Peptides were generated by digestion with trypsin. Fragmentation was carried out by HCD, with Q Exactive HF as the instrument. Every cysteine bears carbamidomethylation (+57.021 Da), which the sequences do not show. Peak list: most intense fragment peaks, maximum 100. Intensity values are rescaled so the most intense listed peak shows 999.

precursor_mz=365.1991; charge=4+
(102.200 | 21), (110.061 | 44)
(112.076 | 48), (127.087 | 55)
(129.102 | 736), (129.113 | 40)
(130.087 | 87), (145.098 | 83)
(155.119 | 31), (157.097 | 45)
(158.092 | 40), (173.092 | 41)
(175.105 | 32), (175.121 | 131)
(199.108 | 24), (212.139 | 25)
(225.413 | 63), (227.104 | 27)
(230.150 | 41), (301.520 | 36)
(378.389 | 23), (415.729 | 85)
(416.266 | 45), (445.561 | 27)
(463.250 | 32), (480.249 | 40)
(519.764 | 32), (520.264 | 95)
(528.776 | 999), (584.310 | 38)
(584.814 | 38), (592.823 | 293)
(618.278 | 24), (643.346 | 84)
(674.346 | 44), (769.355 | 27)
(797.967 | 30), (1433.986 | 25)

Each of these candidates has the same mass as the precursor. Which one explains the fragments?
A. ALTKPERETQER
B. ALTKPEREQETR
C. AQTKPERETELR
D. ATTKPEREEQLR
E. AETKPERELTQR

Answer: D
b and y ions matched: 2 for A, 2 for B, 1 for C, 9 for D and 1 for E.

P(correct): 99%
Labelled peaks: y1 (175.121), y3 (416.266), y5 (674.346), y6^2+ (415.729), y7^2+ (480.249), y8^2+ (528.776), y9^2+ (592.823), y10^2+ (643.346), b2 (173.092), y1-NH3 (158.092), y8-H2O^2+ (519.764), y8-NH3^2+ (520.264), y9-NH3^2+ (584.310), a2 (145.098), internal PE-CO (199.108), internal TK-H2O (212.139), internal PE (227.104), internal TK (230.150), Imm-R (129.113), y9-NH3^2+ isotope (584.814)